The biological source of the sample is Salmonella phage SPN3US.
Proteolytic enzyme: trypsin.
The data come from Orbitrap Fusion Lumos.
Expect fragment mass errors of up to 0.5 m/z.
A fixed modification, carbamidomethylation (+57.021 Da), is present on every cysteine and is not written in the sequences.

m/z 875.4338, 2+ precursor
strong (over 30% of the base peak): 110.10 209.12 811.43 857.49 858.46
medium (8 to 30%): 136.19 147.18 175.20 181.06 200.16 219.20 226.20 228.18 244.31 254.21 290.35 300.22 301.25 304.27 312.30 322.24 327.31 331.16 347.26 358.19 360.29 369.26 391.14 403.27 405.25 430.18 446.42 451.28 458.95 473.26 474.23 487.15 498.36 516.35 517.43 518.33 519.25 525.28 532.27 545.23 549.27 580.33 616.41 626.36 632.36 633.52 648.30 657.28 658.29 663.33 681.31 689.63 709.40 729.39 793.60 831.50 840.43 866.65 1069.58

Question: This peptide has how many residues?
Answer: 15 residues in total.

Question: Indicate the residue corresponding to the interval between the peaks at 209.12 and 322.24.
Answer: The interval measures 113.12 and matches leucine or isoleucine (L/I), residue mass 113.08.

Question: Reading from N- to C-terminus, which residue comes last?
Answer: Lysine, K.

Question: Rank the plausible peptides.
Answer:
1. HALEETPAFQQHVDK [99%]

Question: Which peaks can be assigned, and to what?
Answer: 147.18 y1, 181.06 a2, 209.12 b2, 304.27 b3-H2O, 322.24 b3, 451.28 b4, 498.36 y4, 580.33 b5, 626.36 y5, 663.33 b6-H2O, 681.31 b6, 831.50 b8-H2O, 866.65 prec-H2O^2, 1069.58 y9